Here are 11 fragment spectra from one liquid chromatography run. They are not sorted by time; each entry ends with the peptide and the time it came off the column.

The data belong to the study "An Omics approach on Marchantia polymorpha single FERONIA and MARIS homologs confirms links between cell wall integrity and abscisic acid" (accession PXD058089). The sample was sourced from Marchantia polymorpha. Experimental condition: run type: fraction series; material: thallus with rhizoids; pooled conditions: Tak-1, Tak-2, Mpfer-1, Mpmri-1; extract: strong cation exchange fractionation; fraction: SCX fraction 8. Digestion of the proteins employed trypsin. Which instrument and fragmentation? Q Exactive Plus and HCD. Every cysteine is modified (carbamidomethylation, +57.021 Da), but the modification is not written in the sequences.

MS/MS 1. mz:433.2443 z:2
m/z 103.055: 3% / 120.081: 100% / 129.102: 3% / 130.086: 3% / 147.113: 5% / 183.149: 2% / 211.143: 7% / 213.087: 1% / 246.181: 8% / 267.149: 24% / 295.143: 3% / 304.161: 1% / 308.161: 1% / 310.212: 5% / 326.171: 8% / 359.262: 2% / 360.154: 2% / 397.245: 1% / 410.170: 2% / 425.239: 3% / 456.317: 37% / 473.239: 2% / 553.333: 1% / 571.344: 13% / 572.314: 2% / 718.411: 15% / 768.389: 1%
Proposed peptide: FFDPLVK
ID confidence: very high
Marked peaks: 120.081: immonium F, 456.317: y4, 267.149: a2, 718.411: y6, 571.344: y5, 246.181: y2, 326.171: internal-DPL, 211.143: internal-PL, 147.113: y1, 310.212: internal-PLV, 129.102: y1-H2O, 130.086: y1-NH3, 425.239: internal-DPLV, 295.143: b2, 183.149: internal-PL-CO, 410.170: b3, 473.239: internal-FDPL, 359.262: y3, 360.154: internal-FDP, 213.087: internal-DP, 553.333: y5-H2O
Eluted at 75.7 min

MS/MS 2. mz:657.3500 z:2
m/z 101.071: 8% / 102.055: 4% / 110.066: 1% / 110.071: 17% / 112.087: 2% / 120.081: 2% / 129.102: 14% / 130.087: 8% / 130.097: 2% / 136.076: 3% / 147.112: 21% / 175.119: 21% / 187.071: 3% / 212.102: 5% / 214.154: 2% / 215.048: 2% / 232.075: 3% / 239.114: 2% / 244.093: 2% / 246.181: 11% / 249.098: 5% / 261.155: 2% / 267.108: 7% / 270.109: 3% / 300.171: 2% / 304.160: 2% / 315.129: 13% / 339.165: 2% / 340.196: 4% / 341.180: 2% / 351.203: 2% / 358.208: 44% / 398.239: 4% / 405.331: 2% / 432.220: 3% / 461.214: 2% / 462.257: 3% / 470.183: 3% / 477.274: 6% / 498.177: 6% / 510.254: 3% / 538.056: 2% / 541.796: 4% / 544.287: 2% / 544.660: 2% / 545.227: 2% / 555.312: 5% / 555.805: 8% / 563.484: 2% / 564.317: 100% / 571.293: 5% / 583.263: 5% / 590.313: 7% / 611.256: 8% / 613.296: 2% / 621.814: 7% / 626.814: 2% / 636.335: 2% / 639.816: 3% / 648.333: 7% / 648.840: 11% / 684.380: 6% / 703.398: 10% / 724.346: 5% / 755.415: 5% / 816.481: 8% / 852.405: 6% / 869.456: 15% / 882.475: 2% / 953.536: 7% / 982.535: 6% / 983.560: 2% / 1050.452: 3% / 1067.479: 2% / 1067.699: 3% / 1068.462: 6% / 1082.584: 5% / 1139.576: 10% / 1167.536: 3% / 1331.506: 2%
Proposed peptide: ADQINALRQER
ID confidence: very high
Marked peaks: 564.317: y9++, 175.119: y1, 869.456: y7-NH3, 315.129: b3, 648.840: prec-NH3++, 1139.576: b10, 101.071: immonium Q, 555.805: y9-NH3++, 982.535: y8-NH3, 684.380: y5-NH3, 755.415: y6-NH3, 555.312: y9-H2O++, 571.293: y4-NH3, 102.055: immonium E, 432.220: y3, 187.071: b2, 244.093: internal-DQ, 304.160: y2, 882.475: b8, 613.296: b6, 112.087: immonium R-NH3, 351.203: y5++
Eluted at 33.2 min

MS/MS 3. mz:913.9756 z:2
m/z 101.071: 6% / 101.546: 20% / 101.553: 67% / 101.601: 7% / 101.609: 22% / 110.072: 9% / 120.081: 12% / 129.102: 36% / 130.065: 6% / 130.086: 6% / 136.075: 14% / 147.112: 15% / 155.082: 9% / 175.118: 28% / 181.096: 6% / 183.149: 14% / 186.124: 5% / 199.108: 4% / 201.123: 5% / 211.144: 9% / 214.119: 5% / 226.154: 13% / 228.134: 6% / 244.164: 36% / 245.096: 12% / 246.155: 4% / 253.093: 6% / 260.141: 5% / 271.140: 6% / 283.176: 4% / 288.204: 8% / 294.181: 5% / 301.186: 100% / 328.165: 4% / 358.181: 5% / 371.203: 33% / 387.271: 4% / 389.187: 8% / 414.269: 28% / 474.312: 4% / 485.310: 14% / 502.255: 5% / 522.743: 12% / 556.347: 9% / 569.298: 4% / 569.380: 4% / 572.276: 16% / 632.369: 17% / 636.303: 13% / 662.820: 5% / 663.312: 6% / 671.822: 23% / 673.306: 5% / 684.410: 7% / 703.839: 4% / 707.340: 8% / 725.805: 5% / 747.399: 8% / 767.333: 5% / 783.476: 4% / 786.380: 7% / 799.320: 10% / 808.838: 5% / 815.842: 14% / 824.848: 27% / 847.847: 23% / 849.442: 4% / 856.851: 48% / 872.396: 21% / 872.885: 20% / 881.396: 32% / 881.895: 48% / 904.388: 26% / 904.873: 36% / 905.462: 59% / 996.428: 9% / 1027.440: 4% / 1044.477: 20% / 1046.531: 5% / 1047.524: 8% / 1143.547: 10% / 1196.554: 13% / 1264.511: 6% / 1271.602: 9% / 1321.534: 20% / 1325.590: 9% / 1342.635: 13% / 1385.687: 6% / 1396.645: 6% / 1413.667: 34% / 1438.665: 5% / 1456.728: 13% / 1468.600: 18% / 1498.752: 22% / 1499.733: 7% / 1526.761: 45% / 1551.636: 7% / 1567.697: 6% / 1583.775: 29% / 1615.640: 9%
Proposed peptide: RVDMGNLEEVQAAIGPK
ID confidence: very high
Marked peaks: 301.186: y3, 905.462: prec-NH3++, 1526.761: b14, 244.164: y2, 129.102: y1-H2O, 1413.667: b13, 371.203: b3, 1583.775: b15, 414.269: y4, 671.822: b12++, 1044.477: b9, 572.276: b10++, 147.112: y1, 485.310: y5, 1342.635: b12, 636.303: b11++, 226.154: y2-H2O, 1456.728: y14, 522.743: b9++, 1143.547: b10, 155.082: internal-GP, 1271.602: b11, 556.347: y6, 707.340: b13++, 786.380: b7, 684.410: y7, 130.086: y1-NH3, 228.134: internal-NL, 1396.645: b13-NH3, 101.071: immonium Q, 1385.687: a13, 271.140: internal-QAA, 663.312: b12-NH3++, 673.306: b6, 662.820: b12-H2O++, 1027.440: b9-NH3, 283.176: y3-H2O, 783.476: y8
Eluted at 77.9 min

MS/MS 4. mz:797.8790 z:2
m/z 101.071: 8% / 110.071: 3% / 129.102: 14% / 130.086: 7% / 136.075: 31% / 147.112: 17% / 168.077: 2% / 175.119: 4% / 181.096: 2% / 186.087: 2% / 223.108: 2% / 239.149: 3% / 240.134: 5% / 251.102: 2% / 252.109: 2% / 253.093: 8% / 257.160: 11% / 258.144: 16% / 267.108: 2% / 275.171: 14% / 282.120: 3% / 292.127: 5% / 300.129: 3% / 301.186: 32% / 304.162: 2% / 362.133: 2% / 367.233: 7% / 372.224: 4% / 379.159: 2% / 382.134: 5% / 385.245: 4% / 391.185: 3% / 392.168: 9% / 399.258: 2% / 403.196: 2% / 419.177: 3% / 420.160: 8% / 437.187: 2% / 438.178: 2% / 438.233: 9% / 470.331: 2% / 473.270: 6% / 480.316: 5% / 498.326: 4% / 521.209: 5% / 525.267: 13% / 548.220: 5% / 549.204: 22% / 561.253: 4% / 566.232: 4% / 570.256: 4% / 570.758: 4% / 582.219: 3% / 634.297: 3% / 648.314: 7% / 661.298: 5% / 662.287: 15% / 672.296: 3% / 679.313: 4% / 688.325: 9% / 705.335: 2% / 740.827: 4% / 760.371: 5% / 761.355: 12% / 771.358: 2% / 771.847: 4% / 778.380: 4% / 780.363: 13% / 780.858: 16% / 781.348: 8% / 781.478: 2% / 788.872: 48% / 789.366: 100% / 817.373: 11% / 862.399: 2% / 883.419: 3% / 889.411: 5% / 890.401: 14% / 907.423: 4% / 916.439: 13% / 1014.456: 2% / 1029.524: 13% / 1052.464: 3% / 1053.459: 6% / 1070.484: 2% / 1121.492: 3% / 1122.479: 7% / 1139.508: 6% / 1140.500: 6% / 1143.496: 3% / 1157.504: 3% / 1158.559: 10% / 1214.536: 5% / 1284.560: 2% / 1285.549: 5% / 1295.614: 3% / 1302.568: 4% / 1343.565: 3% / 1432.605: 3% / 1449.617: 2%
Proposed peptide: QGNHEIVEYSYQK
ID confidence: very high
Marked peaks: 789.366: prec-NH3++, 788.872: prec-H2O++, 136.075: immonium Y, 549.204: b5-NH3, 147.112: y1, 258.144: y2-NH3, 662.287: b6-NH3, 129.102: y1-H2O, 890.401: b8-NH3, 275.171: y2, 1029.524: y8, 525.267: y4, 916.439: y7, 761.355: b7-NH3, 257.160: y2-H2O, 817.373: y6, 1158.559: y9, 688.325: y5, 438.233: y3, 420.160: b4-NH3, 101.071: a1, 130.086: y1-NH3, 648.314: y10++, 1140.500: b10-NH3, 1053.459: b9-NH3, 1139.508: b10-H2O, 661.298: b6-H2O, 292.127: internal-YQ, 548.220: b5-H2O, 760.371: b7-H2O, 889.411: b8-H2O, 570.758: b10-H2O++ M+1, 679.313: b6, 566.232: b5, 570.256: b10-H2O++, 778.380: b7, 907.423: b8, 1302.568: b11-H2O, 282.120: b3-H2O, 1295.614: y10, 110.071: immonium H, 300.129: b3, 1157.504: b10, 419.177: b4-H2O, 1052.464: b9-H2O, 252.109: internal-NH, 1070.484: b9, 267.108: internal-HE, 251.102: internal-YS, 168.077: b2-H2O, 705.335: y11++, 186.087: b2, 437.187: b4, 223.108: internal-YS-CO, 379.159: internal-SYQ
Eluted at 39.3 min

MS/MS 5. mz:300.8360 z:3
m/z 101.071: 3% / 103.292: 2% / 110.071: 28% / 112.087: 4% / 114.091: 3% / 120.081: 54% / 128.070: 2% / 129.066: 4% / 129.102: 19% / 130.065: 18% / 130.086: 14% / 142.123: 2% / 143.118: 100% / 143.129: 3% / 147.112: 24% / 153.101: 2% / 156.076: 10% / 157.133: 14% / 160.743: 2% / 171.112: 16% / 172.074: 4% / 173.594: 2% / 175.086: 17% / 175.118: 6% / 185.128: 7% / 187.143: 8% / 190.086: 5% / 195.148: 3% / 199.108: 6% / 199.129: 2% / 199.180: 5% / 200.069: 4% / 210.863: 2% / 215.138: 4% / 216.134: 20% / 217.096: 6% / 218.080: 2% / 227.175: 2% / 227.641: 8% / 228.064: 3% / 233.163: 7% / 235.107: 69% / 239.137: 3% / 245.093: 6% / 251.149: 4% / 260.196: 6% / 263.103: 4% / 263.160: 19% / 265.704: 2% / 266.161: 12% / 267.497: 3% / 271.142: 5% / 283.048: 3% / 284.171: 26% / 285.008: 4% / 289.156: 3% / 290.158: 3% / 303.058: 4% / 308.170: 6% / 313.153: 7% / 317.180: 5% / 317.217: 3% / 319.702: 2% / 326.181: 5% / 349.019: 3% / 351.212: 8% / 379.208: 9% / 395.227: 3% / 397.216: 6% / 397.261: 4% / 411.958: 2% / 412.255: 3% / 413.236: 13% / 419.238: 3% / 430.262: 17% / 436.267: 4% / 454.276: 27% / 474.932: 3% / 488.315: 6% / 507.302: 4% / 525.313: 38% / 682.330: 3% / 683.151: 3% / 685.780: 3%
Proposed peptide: DFIAGLHK
ID confidence: very high
Marked peaks: 143.118: internal-GL-CO, 235.107: a2, 120.081: immonium F, 525.313: y5, 110.071: immonium H, 454.276: y4, 284.171: y2, 147.112: y1, 263.160: y5++, 129.102: y1-H2O, 171.112: internal-GL, 157.133: internal-IA-CO, 130.086: y1-NH3, 266.161: y2-H2O, 379.208: internal-AGLH, 227.641: y4++, 185.128: internal-IA, 245.093: b2-H2O, 308.170: internal-GLH, 436.267: y4-H2O, 263.103: b2, 251.149: internal-LH, 129.066: internal-AG, 101.071: internal-AG-CO, 199.129: y3++, 319.702: y6++
Eluted at 50.4 min

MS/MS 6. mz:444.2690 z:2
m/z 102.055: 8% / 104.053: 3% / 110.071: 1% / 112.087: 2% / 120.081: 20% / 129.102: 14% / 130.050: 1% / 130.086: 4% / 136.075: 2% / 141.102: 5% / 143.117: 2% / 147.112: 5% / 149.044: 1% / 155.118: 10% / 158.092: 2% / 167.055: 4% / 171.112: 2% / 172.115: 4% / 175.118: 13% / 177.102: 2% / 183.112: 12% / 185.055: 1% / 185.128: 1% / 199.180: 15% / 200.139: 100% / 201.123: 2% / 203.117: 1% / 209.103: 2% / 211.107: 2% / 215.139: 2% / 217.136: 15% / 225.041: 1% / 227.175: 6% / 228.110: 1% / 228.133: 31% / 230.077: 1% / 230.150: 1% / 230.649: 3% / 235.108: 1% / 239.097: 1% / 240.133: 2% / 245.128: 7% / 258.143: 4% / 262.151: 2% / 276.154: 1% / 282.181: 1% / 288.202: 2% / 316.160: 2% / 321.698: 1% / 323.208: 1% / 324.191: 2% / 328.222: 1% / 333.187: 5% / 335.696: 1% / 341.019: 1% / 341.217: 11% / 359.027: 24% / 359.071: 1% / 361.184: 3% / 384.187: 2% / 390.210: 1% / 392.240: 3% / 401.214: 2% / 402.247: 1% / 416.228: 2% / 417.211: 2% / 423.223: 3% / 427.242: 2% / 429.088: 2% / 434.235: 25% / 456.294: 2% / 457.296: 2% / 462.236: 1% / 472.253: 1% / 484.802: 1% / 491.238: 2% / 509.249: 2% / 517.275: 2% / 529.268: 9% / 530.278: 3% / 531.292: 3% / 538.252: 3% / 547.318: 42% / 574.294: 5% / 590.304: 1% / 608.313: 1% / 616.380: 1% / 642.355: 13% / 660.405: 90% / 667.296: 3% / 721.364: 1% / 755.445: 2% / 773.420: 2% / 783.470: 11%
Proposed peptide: NILLTASR
ID confidence: very high
Marked peaks: 200.139: a2, 660.405: y6, 547.318: y5, 228.133: b2, 434.235: y4, 199.180: internal-IL-CO, 175.118: y1, 341.217: b3, 227.175: internal-IL, 333.187: y3, 158.092: y1-NH3, 316.160: y3-NH3, 416.228: y4-H2O, 112.087: immonium R-NH3, 211.107: b2-NH3, 262.151: y2, 324.191: b3-NH3, 215.139: internal-LT, 417.211: y4-NH3, 328.222: internal-LLT, 321.698: y6-H2O++, 323.208: b3-H2O
Eluted at 48.1 min

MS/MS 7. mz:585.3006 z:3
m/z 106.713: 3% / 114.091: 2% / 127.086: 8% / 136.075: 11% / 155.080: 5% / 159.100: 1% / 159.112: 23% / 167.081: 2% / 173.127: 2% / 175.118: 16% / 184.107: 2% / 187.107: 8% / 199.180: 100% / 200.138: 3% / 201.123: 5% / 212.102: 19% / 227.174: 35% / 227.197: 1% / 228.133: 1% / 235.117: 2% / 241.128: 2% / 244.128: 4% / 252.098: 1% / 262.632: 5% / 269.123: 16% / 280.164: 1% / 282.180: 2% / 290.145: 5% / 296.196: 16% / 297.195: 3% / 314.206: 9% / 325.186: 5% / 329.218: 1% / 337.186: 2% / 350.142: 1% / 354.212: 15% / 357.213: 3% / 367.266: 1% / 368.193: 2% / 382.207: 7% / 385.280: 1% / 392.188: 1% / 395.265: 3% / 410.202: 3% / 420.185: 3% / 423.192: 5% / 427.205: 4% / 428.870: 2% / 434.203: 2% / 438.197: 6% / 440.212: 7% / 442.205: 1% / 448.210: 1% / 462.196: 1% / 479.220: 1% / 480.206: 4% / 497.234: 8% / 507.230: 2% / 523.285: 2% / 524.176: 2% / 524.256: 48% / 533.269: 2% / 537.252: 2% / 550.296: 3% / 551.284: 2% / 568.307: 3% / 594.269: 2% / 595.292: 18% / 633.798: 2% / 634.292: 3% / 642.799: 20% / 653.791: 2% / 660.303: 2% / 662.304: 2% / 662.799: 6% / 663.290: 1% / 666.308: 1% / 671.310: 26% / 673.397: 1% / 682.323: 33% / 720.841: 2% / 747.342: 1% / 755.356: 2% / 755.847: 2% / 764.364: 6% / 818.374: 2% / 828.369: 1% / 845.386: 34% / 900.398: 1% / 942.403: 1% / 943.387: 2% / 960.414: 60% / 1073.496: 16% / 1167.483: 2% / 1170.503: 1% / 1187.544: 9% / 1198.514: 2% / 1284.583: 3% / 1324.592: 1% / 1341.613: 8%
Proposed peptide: IISVGPNIDYSAPHDR
ID confidence: very high
Marked peaks: 199.180: a2, 960.414: y8, 524.256: y4, 227.174: b2, 845.386: y7, 682.323: y6, 671.310: y12++, 159.112: internal-SV-CO, 642.799: y11++, 212.102: internal-PN, 595.292: y5, 175.118: y1, 269.123: internal-GPN, 1073.496: y9, 296.196: b3-H2O, 136.075: immonium Y, 1187.544: y10, 314.206: b3, 187.107: internal-SV, 127.086: internal-GP-CO, 1341.613: y12, 382.207: internal-GPNI, 440.212: internal-PNID, 662.799: y12-NH3++, 764.364: y14++, 155.080: internal-GP, 423.192: y7++, 201.123: internal-IS, 325.186: internal-PNI, 290.145: y2, 262.632: y4++, 427.205: y3, 244.128: internal-SVG, 1284.583: y11, 357.213: internal-ISVG, 200.138: internal-NI-CO, 395.265: b4-H2O, 634.292: y11-NH3++, 943.387: y8-NH3, 662.304: y12-H2O++, 507.230: y4-NH3, 173.127: internal-IS-CO, 537.252: y9++, 184.107: internal-PN-CO, 235.117: internal-PH, 755.847: y14-NH3++, 720.841: y13++, 633.798: y11-H2O++, 368.193: internal-VGPN, 594.269: y10++, 755.356: y14-H2O++, 942.403: y8-H2O, 228.133: internal-NI, 1170.503: y10-NH3, 1324.592: y12-NH3, 350.142: internal-PHD
Eluted at 66.0 min

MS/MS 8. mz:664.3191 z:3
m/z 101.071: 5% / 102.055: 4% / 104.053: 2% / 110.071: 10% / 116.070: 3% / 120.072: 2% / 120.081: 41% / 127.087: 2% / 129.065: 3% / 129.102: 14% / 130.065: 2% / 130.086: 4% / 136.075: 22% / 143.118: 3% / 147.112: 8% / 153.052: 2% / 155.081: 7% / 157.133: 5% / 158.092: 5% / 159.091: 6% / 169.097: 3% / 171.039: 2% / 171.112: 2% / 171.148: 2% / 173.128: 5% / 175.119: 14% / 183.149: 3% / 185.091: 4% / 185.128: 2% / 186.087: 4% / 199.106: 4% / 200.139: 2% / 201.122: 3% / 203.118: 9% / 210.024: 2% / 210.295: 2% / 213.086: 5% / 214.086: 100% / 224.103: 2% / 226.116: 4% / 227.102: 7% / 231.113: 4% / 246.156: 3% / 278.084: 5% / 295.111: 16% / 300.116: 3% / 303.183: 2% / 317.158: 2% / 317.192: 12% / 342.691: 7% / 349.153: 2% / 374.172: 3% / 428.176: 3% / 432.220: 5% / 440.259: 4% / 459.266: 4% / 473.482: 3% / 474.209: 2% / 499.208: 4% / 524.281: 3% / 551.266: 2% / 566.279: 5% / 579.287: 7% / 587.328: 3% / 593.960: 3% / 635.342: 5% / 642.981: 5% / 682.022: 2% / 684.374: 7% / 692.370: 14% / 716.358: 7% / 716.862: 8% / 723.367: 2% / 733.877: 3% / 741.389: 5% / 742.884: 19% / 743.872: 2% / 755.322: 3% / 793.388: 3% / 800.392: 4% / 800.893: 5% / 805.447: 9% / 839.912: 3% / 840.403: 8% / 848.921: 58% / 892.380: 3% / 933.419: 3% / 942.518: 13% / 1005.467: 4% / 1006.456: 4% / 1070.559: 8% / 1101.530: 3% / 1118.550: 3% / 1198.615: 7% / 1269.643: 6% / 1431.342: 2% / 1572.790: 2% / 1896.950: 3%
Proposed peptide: FM(+15.99)PDSQAQQHLLFDAAR
ID confidence: very high
Marked peaks: 848.921: y15++, 120.081: immonium F, 742.884: y13++, 295.111: b2, 692.370: y6, 175.119: y1, 942.518: y8, 317.192: y3, 110.071: immonium H, 805.447: y7, 840.403: y15-NH3++, 1070.559: y9, 579.287: y5, 1198.615: y10, 101.071: immonium Q, 642.981: prec-CH4SO+++, 432.220: y4, 635.342: y11++, 800.893: y14++ M+1, 158.092: y1-NH3, 231.113: b2-CH4SO, 800.392: y14++, 428.176: internal-PDSQ, 246.156: y2, 839.912: y15-H2O++, 733.877: y13-H2O++, 300.116: internal-PDS, 104.053: immonium M
Eluted at 72.2 min

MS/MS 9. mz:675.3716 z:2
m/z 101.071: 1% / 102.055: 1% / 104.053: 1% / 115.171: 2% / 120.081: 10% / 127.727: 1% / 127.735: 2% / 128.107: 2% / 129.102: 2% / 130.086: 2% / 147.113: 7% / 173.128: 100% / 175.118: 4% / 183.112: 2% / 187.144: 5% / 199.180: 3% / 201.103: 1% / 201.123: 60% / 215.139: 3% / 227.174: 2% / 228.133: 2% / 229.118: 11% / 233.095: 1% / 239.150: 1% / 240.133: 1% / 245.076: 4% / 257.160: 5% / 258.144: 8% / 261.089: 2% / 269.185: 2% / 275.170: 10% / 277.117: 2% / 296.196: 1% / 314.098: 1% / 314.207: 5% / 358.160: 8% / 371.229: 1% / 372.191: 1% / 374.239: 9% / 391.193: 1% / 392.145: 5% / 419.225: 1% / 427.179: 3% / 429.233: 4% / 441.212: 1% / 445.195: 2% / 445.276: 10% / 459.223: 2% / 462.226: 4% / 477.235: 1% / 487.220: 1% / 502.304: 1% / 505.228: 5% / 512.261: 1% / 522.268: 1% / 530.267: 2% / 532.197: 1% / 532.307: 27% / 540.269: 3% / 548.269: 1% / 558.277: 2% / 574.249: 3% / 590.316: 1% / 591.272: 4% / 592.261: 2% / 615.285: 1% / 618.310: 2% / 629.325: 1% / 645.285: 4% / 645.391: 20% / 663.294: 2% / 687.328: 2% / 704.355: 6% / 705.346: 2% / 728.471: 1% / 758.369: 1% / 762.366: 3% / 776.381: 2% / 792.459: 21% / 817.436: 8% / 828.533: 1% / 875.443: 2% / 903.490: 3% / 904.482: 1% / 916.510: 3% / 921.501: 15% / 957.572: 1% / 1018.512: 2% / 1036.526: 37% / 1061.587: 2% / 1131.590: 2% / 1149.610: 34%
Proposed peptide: SILDEFLSAVQK
ID confidence: very high
Marked peaks: 173.128: a2, 201.123: b2, 1036.526: y9, 1149.610: y10, 532.307: y5, 792.459: y7, 645.391: y6, 921.501: y8, 229.118: internal-LD, 445.276: y4, 120.081: immonium F, 275.170: y2, 374.239: y3, 258.144: y2-NH3, 358.160: internal-LDE, 147.113: y1, 505.228: internal-LDEF, 392.145: internal-DEF, 257.160: y2-H2O, 314.207: b3, 429.233: b4, 245.076: internal-DE, 540.269: b5-H2O, 903.490: y8-H2O, 199.180: internal-IL-CO, 705.346: b6, 228.133: internal-VQ, 277.117: internal-EF, 687.328: b6-H2O, 130.086: y1-NH3, 558.277: b5, 183.112: b2-H2O, 1018.512: y9-H2O, 227.174: internal-IL, 129.102: y1-H2O, 371.229: internal-LSAV, 101.071: immonium Q, 477.235: internal-EFLS, 102.055: immonium E, 419.225: internal-FLSA, 296.196: b3-H2O, 904.482: y8-NH3
Probably co-isolated: TLTEMGITNFVILEATDR, 3+, precursor 675.35. Ions: 175.118: y1, 215.139: b2, 391.193: y3, 462.226: y4, 591.272: y5, 704.355: y6, 817.436: y7, 916.510: y8
Eluted at 97.2 min

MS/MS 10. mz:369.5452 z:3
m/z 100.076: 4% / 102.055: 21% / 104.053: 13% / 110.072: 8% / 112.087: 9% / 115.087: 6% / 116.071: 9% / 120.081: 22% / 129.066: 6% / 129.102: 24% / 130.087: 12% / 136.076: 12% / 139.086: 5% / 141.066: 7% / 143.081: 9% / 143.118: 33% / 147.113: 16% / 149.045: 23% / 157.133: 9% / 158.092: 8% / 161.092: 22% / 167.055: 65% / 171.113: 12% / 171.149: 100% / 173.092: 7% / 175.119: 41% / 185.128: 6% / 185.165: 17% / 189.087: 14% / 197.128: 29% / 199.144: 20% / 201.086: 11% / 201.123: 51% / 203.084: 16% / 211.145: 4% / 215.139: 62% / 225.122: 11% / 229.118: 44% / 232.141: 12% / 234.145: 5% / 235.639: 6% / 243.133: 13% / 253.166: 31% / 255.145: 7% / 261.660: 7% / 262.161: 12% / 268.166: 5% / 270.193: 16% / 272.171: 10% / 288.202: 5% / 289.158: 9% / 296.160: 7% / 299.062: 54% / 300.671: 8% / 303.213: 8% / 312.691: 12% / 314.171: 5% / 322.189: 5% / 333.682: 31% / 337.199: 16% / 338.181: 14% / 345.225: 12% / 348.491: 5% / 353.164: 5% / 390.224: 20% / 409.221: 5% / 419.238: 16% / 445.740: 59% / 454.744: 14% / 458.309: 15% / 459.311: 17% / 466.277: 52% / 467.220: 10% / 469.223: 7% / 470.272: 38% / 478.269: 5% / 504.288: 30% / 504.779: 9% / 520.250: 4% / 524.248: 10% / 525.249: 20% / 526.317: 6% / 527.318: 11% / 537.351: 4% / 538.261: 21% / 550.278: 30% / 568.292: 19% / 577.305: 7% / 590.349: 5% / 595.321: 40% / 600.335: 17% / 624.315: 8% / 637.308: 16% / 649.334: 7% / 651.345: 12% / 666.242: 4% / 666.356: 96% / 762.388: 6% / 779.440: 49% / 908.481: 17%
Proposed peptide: VVELAEYRK
ID confidence: very high
Marked peaks: 171.149: a2, 666.356: y5, 445.740: y7-H2O++, 466.277: y3, 779.440: y6, 595.321: y4, 333.682: y5++, 129.102: y1-H2O, 102.055: immonium E, 390.224: y6++, 199.144: b2, 908.481: y7, 147.113: y1, 454.744: y7++, 130.087: y1-NH3, 136.076: immonium Y, 112.087: immonium R-NH3, 289.158: y4-H2O++, 303.213: y2, 577.305: y4-H2O, 649.334: y5-NH3, 296.160: internal-ELA-H2O, 314.171: internal-ELA, 520.250: internal-AEYR
Eluted at 36.4 min

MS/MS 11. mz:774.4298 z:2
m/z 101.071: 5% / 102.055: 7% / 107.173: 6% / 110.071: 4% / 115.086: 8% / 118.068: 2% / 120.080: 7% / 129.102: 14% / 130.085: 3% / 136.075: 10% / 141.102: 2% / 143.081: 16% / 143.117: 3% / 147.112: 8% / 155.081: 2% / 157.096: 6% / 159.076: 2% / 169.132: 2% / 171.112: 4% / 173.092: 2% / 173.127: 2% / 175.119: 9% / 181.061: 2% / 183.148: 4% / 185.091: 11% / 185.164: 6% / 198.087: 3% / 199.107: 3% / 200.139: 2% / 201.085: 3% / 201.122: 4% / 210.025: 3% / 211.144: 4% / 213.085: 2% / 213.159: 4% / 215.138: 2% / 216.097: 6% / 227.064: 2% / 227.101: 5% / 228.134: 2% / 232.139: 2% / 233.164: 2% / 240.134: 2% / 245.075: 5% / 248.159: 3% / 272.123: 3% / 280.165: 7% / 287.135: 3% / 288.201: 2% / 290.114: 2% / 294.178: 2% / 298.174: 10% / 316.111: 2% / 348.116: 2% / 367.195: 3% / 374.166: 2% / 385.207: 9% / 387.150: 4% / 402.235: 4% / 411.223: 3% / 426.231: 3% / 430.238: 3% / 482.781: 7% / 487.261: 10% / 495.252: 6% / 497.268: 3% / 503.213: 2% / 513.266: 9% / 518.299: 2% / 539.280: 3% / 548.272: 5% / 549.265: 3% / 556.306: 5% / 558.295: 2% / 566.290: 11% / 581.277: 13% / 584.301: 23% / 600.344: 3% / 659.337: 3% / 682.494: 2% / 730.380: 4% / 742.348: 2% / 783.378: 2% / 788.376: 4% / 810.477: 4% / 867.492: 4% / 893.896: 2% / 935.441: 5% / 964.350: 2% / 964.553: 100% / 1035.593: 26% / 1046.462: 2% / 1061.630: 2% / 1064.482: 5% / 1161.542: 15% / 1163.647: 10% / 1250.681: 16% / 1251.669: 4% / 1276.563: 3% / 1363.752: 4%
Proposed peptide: SPLSQAPGPLLGPTGR
ID confidence: very high
Marked peaks: 964.553: y10, 1035.593: y11, 584.301: b6, 1250.681: y13, 566.290: b6-H2O, 185.091: b2, 487.261: y5, 298.174: b3, 1163.647: y12, 175.119: y1, 513.266: b5, 385.207: b4, 482.781: y10++, 280.165: b3-H2O, 157.096: a2, 216.097: internal-SQ, 495.252: b5-H2O, 101.071: immonium Q, 556.306: a6, 183.148: internal-PL-CO, 867.492: y9, 211.144: internal-PL, 1363.752: y14, 810.477: y8, 171.112: internal-LG, 201.122: internal-LS, 198.087: internal-SQ-H2O, 430.238: y4, 600.344: y6, 287.135: internal-SQA, 426.231: internal-PLSQ, 199.107: internal-PT, 497.268: internal-PLSQA, 367.195: b4-H2O, 143.117: internal-LG-CO, 159.076: internal-TG, 155.081: internal-PG, 232.139: y2, 173.127: internal-LS-CO, 518.299: y11++
Eluted at 73.6 min